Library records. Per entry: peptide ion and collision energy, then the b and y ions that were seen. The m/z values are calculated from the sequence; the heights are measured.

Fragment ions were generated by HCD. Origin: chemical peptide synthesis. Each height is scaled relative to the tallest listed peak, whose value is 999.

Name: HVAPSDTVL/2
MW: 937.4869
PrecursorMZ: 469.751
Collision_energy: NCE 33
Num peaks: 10
132.102 986 y1
231.170 190 y2
237.135 645 b2
308.172 999 b3
354.669 164 b7^2
405.224 152 b4
492.257 316 b5
607.283 835 b6
708.331 923 b7
807.400 139 b8

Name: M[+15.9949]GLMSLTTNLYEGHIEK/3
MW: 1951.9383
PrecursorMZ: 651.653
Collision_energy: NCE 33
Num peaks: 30
147.113 240 y1
205.064 579 b2
276.155 160 y2
318.148 869 b3
356.685 20 y6^2
389.239 160 y3
438.217 130 y7^2
449.189 80 b4
494.759 50 y8^2
526.298 150 y4
536.221 90 b5
551.780 50 y9^2
583.320 450 y5
602.304 80 y10^2
649.305 100 b6
652.828 100 y11^2
709.370 40 y12^2
712.362 529 y6
750.352 50 b7
752.886 60 y13^2
818.406 90 y14^2
875.426 999 y7
965.443 50 b9
988.510 290 y8
1078.527 20 b10
1102.553 250 y9
1203.600 200 y10
1304.648 120 y11
1417.732 20 y12
1504.764 20 y13

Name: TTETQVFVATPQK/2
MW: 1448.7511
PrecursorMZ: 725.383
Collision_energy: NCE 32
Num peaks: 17
147.113 40 y1
203.103 250 b2
275.171 50 y2
332.145 100 b3
372.224 999 y3
433.193 80 b4
473.272 380 y4
544.309 290 y5
561.251 60 b5
643.377 230 y6
660.320 60 b6
790.446 609 y7
807.388 20 b7
889.514 340 y8
1017.573 150 y9
1118.620 200 y10
1247.663 120 y11

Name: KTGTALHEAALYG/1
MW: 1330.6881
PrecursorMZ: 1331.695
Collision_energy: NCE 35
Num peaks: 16
352.187 10 y3
388.219 20 b4
459.256 100 b5
572.340 280 b6
623.304 50 y6
709.399 789 b7
760.362 380 y7
838.442 729 b8
873.446 90 y8
909.479 669 b9
944.484 60 y9
980.516 999 b10
1093.600 869 b11
1102.553 50 y11
1203.600 40 y12
1256.663 390 b12